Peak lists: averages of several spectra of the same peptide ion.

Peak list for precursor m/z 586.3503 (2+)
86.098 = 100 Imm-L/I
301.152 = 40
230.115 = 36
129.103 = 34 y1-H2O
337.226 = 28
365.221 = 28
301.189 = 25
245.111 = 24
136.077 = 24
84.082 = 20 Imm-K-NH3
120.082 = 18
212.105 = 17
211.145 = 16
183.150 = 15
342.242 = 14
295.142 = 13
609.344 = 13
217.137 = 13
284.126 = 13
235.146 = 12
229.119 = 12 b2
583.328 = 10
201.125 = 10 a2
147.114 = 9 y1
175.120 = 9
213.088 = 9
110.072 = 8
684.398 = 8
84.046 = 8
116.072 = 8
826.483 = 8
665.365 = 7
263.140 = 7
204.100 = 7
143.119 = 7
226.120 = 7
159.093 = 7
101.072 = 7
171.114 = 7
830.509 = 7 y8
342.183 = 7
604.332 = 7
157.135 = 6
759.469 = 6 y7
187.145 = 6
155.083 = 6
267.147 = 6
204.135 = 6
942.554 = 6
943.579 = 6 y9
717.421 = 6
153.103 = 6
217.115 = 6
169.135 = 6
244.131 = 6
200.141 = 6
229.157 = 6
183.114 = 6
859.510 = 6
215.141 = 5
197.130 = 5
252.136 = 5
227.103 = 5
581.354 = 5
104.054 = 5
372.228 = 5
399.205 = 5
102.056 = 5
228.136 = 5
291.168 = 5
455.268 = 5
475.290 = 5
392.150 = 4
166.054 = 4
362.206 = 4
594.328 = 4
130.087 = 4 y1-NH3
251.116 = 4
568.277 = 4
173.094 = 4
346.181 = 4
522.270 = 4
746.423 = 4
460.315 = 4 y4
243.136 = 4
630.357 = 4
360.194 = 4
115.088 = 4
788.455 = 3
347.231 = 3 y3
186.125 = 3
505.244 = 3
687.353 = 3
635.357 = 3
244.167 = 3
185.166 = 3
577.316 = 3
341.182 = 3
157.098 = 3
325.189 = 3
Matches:
1. LDLADAILLSK | 99%
Modifications: none | Elemental formula: C53H94N12O17 | Calculated monoisotopic mass: 1170.6860 Da | Share of listed intensity explained: 23% | Bonds covered: 6 of 10 | From protein: Cyanate hydratase (cynS, P00816) | Protein positions: 12-22 | Residues the ladder does not order: L1-D2, D5-I7, L9-S10

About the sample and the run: This sample is of Escherichia coli origin. Peptides were fragmented with HCD.